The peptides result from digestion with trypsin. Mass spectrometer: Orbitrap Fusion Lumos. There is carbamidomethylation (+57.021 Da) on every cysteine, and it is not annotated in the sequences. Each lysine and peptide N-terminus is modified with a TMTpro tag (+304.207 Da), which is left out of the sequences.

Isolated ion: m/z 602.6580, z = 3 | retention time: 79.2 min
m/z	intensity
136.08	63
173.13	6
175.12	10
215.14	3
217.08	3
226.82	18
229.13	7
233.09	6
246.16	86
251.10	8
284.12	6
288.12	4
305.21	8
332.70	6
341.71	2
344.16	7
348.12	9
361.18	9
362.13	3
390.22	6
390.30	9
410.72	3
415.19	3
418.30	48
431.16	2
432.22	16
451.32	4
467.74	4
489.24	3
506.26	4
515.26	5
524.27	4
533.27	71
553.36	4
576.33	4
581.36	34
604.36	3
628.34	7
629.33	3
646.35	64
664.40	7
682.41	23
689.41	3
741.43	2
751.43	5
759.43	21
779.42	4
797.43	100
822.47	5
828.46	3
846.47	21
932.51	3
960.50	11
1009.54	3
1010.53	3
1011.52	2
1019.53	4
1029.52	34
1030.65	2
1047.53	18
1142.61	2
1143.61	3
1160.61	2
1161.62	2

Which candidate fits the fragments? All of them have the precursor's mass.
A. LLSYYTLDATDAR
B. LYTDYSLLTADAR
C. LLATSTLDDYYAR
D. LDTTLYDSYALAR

B
Looking at matched b and y ions, we get 5 for A, 16 for B, 4 for C and 3 for D.

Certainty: firm
Annotation: 175.12 -> y1, 246.16 -> y2, 361.18 -> y3, 432.22 -> y4, 533.27 -> y5, 646.35 -> y6, 759.43 -> y7, 846.47 -> y8, 1009.54 -> y9, 418.30 -> b1, 581.36 -> b2, 682.41 -> b3, 797.43 -> b4, 960.50 -> b5, 1047.53 -> b6, 1160.61 -> b7, 229.13 -> y2-NH3, 344.16 -> y3-NH3, 415.19 -> y4-NH3, 515.26 -> y5-H2O, 628.34 -> y6-H2O, 741.43 -> y7-H2O, 828.46 -> y8-H2O, 664.40 -> b3-H2O, 779.42 -> b4-H2O, 1029.52 -> b6-H2O, 1142.61 -> b7-H2O, 390.30 -> a1, 553.36 -> a2, 932.51 -> a5, 1019.53 -> a6, 215.14 -> int(LT), 217.08 -> int(TD), 233.09 -> int(YS-H2O), 251.10 -> int(YS), 288.12 -> int(TAD), 136.08 -> immonium Y, 305.21 -> intact tag, 1143.61 -> b7-H2O iso1, 1161.62 -> b7 iso1